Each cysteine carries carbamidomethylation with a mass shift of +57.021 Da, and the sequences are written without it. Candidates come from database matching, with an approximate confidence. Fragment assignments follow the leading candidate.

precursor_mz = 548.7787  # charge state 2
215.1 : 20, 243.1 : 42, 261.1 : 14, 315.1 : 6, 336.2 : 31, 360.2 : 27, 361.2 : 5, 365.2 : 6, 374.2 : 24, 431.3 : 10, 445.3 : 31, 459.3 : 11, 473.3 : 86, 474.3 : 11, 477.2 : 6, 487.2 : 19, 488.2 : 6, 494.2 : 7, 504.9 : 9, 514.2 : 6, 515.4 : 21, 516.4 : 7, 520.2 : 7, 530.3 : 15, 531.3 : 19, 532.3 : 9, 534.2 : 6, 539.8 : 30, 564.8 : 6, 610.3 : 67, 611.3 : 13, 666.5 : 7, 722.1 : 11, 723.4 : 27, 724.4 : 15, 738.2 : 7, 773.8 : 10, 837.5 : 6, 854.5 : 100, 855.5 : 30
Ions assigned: 365.2 -> y3; 610.3 -> y6; 723.4 -> y7; 854.5 -> y8; 243.1 -> b2; 374.2 -> b3; 487.2 -> b4; 837.5 -> y8-17; 215.1 -> a2; 459.3 -> a4; 539.8 -> prec-18(2+); 488.2 -> b4 M+1; 611.3 -> y6 M+1; 724.4 -> y7 M+1; 855.5 -> y8 M+1
Candidate peptides:
1. LEMLGGMAFK 90%
Calculated monoisotopic mass: 1095.5457 Da
Bonds covered: 4 of 9
Stretches of unproven order: L1-E2, G5-M7, A8-K10

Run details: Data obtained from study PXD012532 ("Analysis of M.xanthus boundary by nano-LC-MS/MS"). In terms of species, the sample is from Myxococcus xanthus DK 1622. Sample details: strain: DK1622; material: colony cells from interaction zone; medium: CTT agar (1.5%); pairing: wild type with wild type (non-boundary); genotype: wild type. Proteins were proteolysed with trypsin. Spectra were acquired by CID fragmentation; the instrument was LTQ Orbitrap Velos. Low-resolution MS/MS; allow 0.5 m/z on fragment masses.